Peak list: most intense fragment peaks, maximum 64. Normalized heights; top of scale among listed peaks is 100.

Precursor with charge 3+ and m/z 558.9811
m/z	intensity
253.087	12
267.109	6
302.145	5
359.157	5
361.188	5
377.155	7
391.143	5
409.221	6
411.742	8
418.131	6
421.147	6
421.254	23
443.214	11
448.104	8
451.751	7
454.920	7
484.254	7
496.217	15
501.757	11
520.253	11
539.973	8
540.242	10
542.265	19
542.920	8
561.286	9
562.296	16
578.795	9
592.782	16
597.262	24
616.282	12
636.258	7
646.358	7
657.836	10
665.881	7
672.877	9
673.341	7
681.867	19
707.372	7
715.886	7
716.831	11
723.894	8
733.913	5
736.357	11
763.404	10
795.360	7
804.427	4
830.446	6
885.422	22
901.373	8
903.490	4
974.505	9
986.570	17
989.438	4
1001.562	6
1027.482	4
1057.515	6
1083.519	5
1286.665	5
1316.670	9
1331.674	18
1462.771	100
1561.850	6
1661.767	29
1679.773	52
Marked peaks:
mz,ion
562.296,b4
804.427,b6
903.490,b7
1462.771,y11
1561.850,y12
Plausible peptides:
1) LVYWLEVALERQR - 90%
PTMs: none | Chemical formula: C78H123N21O20 | Calculated mass: 1673.9253 Da | Mass error: -2.3 ppm | Matched intensity: 18% | Backbone bonds with an ion: 5 of 12 | Protein: Kinesin-like protein KIF7 (KIF7, Q2M1P5) | Position in protein: 1134-1146 | Species: Homo sapiens | Residues the ladder does not order: Y3-W4, L5-E6, A8-R13

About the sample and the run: Organism(s): Homo sapiens. The digestion used trypsin. For these measurements the instrument was timsTOF Pro. Multiply charged fragments may be listed at their singly charged m/z, since the data were charge-deconvoluted.